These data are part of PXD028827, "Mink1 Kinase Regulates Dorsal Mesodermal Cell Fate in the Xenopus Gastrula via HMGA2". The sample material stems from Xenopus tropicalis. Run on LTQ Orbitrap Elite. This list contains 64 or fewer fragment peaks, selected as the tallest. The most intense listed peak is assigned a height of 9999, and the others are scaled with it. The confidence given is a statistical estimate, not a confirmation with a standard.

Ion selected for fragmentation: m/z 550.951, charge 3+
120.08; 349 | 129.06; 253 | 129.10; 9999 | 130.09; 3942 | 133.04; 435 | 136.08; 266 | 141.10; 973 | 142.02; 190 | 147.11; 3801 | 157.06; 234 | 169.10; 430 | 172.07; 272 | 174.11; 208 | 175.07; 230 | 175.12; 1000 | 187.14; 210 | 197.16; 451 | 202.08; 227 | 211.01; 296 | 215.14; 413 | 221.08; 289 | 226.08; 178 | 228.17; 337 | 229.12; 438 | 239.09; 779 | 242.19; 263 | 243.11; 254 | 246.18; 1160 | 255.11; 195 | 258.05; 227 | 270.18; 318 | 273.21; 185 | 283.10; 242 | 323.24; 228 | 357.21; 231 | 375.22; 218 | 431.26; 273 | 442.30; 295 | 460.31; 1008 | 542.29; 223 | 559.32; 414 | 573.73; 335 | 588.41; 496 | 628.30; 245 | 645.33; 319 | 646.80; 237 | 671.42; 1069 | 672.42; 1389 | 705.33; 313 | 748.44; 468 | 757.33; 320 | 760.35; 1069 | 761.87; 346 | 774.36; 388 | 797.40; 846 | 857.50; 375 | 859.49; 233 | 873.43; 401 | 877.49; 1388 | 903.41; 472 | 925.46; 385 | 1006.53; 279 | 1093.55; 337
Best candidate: KLDSNSEEC[+57.0215]KTLVK
Confidence in the match: 99%
Explained intensity: 63%
Order not fixed by the main ion series: S4-N5
Peak labels:
| m/z | ion |
|---|---|
| 129.10 | y1-18 |
| 130.09 | y1-17 |
| 147.11 | y1 |
| 877.49 | y7 |
| 246.18 | y2 |
| 460.31 | y4 |
| 588.41 | y5 |
| 903.41 | b8 |
| 748.44 | y6 |
| 133.04 | imm. C(cam) |
| 774.36 | b7 |
| 761.87 | y13(2+) |
| 228.17 | y2-18 |
| 1093.55 | y9 |
| 757.33 | b7-17 |
| 645.33 | b6 |
| 705.33 | y12(2+) |
| 442.30 | y4-18 |
| 1006.53 | y8 |
| 242.19 | b2 |
| 628.30 | b6-17 |
| 646.80 | b11(2+) |
| 859.49 | y7-18 |
| 357.21 | b3 |